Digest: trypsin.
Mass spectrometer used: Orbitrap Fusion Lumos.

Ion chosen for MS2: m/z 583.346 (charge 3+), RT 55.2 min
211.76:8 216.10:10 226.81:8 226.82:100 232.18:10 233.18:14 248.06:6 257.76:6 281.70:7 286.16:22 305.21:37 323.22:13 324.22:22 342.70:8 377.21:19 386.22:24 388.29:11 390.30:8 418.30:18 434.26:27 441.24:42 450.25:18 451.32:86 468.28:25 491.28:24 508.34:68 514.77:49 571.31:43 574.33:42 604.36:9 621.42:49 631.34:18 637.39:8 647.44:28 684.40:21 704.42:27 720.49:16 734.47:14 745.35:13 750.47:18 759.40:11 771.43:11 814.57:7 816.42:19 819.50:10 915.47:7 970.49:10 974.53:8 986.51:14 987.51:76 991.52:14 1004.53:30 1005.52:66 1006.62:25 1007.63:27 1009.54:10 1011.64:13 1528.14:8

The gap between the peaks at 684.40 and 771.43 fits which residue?
The spacing comes out at 87.03. That corresponds to serine (S), residue mass 87.03.

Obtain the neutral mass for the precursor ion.
Taking the proton mass 1.00728 off the m/z and then multiplying by 3 gives 1747.016 Da.

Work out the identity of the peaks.
451.32: y1 +K(tmtpro); 508.34: y2 +G; 621.42: y3 +L; 720.49: y4 +V; 434.26: b1 +(tmtpro)-E; 571.31: b2 +H; 286.16: b2(2+); 684.40: b3 +L; 342.70: b3(2+); 771.43: b4 +S; 386.22: b4(2+); 450.25: b5(2+) +Q; 514.77: b6(2+) +E; 377.21: b4-18(2+); 441.24: b5-18(2+); 305.21: tag ion

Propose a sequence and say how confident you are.
(tmtpro)-EHLSQEVLGK(tmtpro)
Match confidence: 0.99